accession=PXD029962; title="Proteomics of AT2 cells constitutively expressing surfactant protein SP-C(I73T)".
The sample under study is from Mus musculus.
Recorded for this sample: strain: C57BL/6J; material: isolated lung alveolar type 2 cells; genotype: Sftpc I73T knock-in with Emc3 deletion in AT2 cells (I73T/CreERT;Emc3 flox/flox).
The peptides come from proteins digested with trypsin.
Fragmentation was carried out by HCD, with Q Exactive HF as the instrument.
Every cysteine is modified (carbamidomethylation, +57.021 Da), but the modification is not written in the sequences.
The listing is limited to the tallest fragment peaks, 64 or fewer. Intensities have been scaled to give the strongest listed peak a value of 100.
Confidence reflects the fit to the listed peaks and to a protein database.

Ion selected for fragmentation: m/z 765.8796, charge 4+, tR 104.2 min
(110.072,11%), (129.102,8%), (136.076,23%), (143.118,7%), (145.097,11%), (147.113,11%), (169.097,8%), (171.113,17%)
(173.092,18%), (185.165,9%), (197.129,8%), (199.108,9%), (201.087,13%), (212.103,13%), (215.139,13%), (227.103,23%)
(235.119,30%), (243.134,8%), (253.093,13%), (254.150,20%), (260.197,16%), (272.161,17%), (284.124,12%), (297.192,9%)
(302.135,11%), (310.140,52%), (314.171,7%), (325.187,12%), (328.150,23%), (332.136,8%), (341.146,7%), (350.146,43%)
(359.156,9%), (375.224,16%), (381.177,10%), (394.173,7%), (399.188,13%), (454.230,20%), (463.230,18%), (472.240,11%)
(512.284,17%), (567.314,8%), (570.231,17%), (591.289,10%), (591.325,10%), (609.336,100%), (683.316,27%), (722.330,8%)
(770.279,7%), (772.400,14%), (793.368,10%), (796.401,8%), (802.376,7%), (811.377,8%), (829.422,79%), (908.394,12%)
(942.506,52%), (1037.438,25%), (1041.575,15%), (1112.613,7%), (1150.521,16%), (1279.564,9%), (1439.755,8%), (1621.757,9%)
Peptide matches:
1) LGTAEIEDAMADHPAVPETAVIGYPHDIK - firm, 99%
Modifications: none
Molecular formula: C135H210N34O45S
Precursor mass error: -0.6 ppm
Explained intensity: 80%
Backbone bonds with an ion: 14 of 28
From protein: Acetyl-coenzyme A synthetase 2-like, mitochondrial (Acss1, Q99NB1)
Organism: Mus musculus
Labelled peaks:
(110.072,11%) (immonium H), (129.102,8%) (y1-18), (136.076,23%) (immonium Y), (143.118,7%) (a2), (145.097,11%) (int(TA-28)), (147.113,11%) (y1), (169.097,8%) (int(PA)), (171.113,17%) (b2)
(173.092,18%) (int(TA)), (185.165,9%) (none), (197.129,8%) (int(VP)), (199.108,9%) (int(PE-28)), (201.087,13%) (int(AE)), (212.103,13%) (none), (215.139,13%) (int(EI-28)), (227.103,23%) (int(PE))
(235.119,30%) (int(HP)), (243.134,8%) (int(EI)), (253.093,13%) (int(DH)), (254.150,20%) (b3-18), (260.197,16%) (y2), (272.161,17%) (b3), (284.124,12%) (int(TAE-18)), (297.192,9%) (none)
(302.135,11%) (int(TAE)), (310.140,52%) (int(PET-18)), (314.171,7%) (int(AEI)), (325.187,12%) (b4-18), (328.150,23%) (int(PET)), (332.136,8%) (none), (341.146,7%) (none), (350.146,43%) (int(DHP))
(359.156,9%) (int(GTAE)), (375.224,16%) (y3), (381.177,10%) (none), (394.173,7%) (none), (399.188,13%) (int(PETA)), (454.230,20%) (b5-18), (463.230,18%) (int(PHDI)), (472.240,11%) (b5)
(512.284,17%) (y4), (567.314,8%) (b6-18), (570.231,17%) (none), (591.289,10%) (none), (591.325,10%) (y5-18), (609.336,100%) (y5), (683.316,27%) (none), (722.330,8%) (none)
(770.279,7%) (none), (772.400,14%) (y6), (793.368,10%) (none), (796.401,8%) (none), (802.376,7%) (b16-18^2), (811.377,8%) (b16^2), (829.422,79%) (y7), (908.394,12%) (none)
(942.506,52%) (y8), (1037.438,25%) (none), (1041.575,15%) (y9), (1112.613,7%) (y10), (1150.521,16%) (none), (1279.564,9%) (none), (1439.755,8%) (y13), (1621.757,9%) (b16)